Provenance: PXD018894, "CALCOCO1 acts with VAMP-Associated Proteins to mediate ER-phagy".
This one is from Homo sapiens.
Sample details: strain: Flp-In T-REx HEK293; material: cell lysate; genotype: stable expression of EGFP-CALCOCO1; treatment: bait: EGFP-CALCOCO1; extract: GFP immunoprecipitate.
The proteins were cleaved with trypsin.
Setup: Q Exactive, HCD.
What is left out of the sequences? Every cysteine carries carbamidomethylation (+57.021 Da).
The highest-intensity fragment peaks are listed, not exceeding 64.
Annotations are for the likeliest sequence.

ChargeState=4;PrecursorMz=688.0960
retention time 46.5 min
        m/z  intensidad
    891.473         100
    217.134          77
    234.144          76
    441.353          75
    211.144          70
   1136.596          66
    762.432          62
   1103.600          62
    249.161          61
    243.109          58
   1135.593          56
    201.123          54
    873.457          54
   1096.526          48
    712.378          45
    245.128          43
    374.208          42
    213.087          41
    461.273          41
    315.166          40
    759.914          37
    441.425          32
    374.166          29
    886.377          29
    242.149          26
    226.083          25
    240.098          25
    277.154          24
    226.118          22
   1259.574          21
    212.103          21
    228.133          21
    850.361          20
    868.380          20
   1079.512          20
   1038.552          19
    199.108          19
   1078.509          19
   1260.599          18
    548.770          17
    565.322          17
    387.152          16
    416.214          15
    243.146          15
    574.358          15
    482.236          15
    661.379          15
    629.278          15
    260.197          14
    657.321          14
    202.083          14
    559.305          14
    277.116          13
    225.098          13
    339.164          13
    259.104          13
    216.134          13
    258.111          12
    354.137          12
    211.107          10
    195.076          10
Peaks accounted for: 216.134 is y2-H2O; 234.144 is y2; 240.098 is b2-H2O; 258.111 is b2; 315.166 is SLN internal; 354.137 is b3-H2O; 374.208 is PLY internal; 387.152 is PDSS internal; 416.214 is TSLN internal; 461.273 is y4; 482.236 is b4-H2O; 548.770 is b10++; 559.305 is y10-H2O++; 574.358 is y5; 661.379 is y6; 762.432 is y7; 868.380 is b8-H2O; 873.457 is y8-H2O; 886.377 is b8; 891.473 is y8; 1038.552 is y9; 1078.509 is b10-H2O; 1079.512 is b10-NH3; 1096.526 is b10; 1135.593 is y10; 1136.596 is y10 isotope; 1259.574 is b11
Likeliest peptide: EQNKPDSSPLYIQNPFETSLNISK
Certainty: 0.99
Chemical formula: C121H189N31O42; Calculated monoisotopic mass: 2748.3606 Da; Explained intensity: 46%; Backbone bonds with an ion: 12 of 23; Taxon: Homo sapiens; Neutral mass: 2748.355 Da; Residues whose order the peaks leave open: E1-Q2, N3-S8, P9-L10, I12-N14, N21-I22, S23-K24